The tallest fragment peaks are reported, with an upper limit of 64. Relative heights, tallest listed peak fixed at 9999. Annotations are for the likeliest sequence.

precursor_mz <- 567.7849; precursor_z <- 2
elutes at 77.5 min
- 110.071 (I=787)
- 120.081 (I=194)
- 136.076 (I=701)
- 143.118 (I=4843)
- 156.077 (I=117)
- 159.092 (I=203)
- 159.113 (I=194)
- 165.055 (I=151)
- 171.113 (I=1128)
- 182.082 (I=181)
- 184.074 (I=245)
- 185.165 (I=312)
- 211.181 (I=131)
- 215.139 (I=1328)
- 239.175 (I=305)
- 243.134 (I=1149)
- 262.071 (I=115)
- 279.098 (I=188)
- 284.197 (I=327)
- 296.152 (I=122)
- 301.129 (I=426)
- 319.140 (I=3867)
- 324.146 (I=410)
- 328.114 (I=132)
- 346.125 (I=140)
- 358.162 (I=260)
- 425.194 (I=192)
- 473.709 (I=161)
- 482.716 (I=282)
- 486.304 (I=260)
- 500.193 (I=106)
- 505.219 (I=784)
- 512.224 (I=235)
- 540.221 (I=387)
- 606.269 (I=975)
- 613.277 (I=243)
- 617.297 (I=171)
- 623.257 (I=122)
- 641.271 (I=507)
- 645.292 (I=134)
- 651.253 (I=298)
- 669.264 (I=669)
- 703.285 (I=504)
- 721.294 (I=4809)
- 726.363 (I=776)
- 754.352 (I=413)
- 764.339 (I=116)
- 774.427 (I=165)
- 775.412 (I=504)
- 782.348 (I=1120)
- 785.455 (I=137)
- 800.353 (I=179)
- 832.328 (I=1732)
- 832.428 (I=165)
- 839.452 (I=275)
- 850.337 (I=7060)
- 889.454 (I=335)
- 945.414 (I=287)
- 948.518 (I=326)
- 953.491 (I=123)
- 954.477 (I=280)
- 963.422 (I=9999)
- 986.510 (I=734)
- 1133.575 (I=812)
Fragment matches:
mz,ion
182.08,y1
500.19,b4
613.28,b5
726.36,b6
839.45,b7
953.49,b8
279.10,y2-NH3
110.07,immonium H
136.08,immonium Y
Ranked matches:
  M[+15.9949]THNLLLNY | 90%
Mods: oxidation on M1; Theoretical neutral mass: 1133.5539 Da; Explained intensity: 6%; Backbone bonds with an ion: 5 of 8; Precursor neutral mass: 1133.555 Da; Stretches of unproven order: M1-N4
Probably co-isolated: AVIEDTWHY/2 at m/z 567.27, with b2 171.11, b3 284.20, y2 319.14, y3 505.22, y4 606.27, y5 721.29, y6 850.34, y7 963.42

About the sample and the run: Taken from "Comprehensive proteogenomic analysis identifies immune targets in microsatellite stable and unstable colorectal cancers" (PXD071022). This sample is of Homo sapiens origin. Experimental condition: material: primary tumor tissue (colon); clinical group: gastrointestinal stromal tumor; extract: HLA class I peptides (W6/32 immunoprecipitation). Undigested sample; no protease applied. Instrument = Orbitrap Ascend.